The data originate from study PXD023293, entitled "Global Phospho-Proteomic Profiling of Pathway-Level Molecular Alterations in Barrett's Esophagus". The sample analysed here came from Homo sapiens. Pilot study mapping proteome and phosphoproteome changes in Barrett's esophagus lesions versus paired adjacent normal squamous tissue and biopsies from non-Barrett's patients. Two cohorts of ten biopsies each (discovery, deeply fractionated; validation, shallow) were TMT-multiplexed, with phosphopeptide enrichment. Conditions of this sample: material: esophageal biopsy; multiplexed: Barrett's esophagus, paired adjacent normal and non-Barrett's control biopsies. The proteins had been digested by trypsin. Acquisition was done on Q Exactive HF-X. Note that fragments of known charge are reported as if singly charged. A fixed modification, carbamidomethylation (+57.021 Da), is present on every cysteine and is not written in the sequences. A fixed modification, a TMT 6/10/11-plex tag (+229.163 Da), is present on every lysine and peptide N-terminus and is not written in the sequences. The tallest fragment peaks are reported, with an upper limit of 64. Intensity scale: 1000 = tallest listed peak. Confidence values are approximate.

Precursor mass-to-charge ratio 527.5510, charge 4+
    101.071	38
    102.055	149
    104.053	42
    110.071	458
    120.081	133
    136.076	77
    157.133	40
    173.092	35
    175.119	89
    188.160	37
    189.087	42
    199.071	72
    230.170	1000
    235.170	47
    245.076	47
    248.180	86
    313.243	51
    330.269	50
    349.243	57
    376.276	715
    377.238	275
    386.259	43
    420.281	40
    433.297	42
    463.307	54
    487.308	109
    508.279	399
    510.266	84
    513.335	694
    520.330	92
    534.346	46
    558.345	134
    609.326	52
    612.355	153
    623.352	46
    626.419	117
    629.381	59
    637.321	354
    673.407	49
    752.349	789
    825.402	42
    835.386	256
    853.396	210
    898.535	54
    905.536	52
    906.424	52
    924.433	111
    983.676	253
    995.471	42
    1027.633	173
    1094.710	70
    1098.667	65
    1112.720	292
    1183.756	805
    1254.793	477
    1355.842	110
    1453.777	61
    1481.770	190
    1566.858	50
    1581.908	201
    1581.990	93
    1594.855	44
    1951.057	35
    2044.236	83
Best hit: FMEDTAAEKLHK (confidence 0.99)
Modified residues: only the fixed ones
Formula: C86[13C]12H158N19[15N]3O26S
Theoretical neutral mass: 2106.1752 Da
Mass error: -0.1 ppm
Organism: Homo sapiens
Stretches of unproven order: none
Peak labels:
    101.071	38 ?
    102.055	149 imm E
    104.053	42 imm M
    110.071	458 imm H
    120.081	133 imm F
    136.076	77 ?
    157.133	40 ?
    173.092	35 int. TA
    175.119	89 ?
    188.160	37 ?
    189.087	42 ?
    199.071	72 ?
    230.170	1000 cleaved tag
    235.170	47 ?
    245.076	47 int. ED
    248.180	86 ?
    313.243	51 ?
    330.269	50 ?
    349.243	57 a1
    376.276	715 y1
    377.238	275 b1
    386.259	43 ?
    420.281	40 ?
    433.297	42 ?
    463.307	54 ?
    487.308	109 int. EK
    508.279	399 b2
    510.266	84 ?
    513.335	694 y2
    520.330	92 ?
    534.346	46 ?
    558.345	134 int. AEK
    609.326	52 a3
    612.355	153 ?
    623.352	46 ?
    626.419	117 y3
    629.381	59 int. AAEK
    637.321	354 b3
    673.407	49 ?
    752.349	789 b4
    825.402	42 a5
    835.386	256 b5-H2O
    853.396	210 b5
    898.535	54 ?
    905.536	52 ?
    906.424	52 b6-H2O
    924.433	111 b6
    983.676	253 y4
    995.471	42 b7
    1027.633	173 ?
    1094.710	70 y5-H2O
    1098.667	65 ?
    1112.720	292 y5
    1183.756	805 y6
    1254.793	477 y7
    1355.842	110 y8
    1453.777	61 a9
    1481.770	190 b9
    1566.858	50 a10
    1581.908	201 y10-H2O
    1581.990	93 ?
    1594.855	44 b10
    1951.057	35 ?
    2044.236	83 ?